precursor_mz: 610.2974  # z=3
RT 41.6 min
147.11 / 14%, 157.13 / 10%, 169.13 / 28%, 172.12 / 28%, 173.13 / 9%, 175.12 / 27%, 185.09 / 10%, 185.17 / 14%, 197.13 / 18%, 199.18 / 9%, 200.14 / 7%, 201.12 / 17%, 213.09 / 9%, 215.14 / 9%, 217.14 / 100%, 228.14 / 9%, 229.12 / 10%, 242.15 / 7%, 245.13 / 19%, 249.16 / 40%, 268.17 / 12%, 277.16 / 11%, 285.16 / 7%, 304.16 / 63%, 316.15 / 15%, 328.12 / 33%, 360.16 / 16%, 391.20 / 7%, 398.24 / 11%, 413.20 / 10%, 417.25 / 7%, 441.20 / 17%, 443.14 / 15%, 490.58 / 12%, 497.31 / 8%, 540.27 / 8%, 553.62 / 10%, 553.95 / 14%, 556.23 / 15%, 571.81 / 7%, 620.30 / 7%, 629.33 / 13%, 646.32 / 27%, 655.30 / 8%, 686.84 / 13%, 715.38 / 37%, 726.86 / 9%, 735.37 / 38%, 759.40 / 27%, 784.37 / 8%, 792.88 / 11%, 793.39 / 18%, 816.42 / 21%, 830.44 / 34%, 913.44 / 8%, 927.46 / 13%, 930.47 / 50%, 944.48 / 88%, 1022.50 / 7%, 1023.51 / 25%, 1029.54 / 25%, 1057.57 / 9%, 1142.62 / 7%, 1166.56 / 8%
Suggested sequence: MLDPDDLVNTPKADER (confidence 0.99)
Modified residues: none; Formula: C76H125N21O29S; Mass error: +1.7 ppm; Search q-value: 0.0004; Residues the ladder does not order: M1-L2, P11-D14
Assignments:
217.14 → a2
304.16 → y2
930.47 → y8
735.37 → y13^2
715.38 → y6
328.12 → int DPD
175.12 → y1
1029.54 → y9
816.42 → y7
245.13 → b2
793.39 → y14^2 iso1
441.20 → int LDPD
360.16 → b3
443.14 → int DPDD
686.84 → y12^2
629.33 → y11^2
490.58 → y13^3
792.88 → y14^2
398.24 → int TPKA
726.86 → y13-17^2
784.37 → y14-17^2
540.27 → int PDDLV
913.44 → y8-17
1142.62 → y10
571.81 → y10^2
Probably co-isolated: YLNALNDIER (2+, m/z 610.82): b2 277.16, b3 391.20, y3 417.25, y5 646.32, y6 759.40, y7 830.44, y8 944.48, y9 1057.57

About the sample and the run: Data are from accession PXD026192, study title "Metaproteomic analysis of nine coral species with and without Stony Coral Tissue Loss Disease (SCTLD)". Coral skeleton with tissue was lysed in 5% SDS by brushing and tip sonication, then reduced (DTT), alkylated (CAA) and trypsin-digested on micro S-traps; label-free bottom-up LC-MS/MS on an Orbitrap Fusion Lumos. Protease used: trypsin. Spectra were acquired on Orbitrap Fusion Lumos.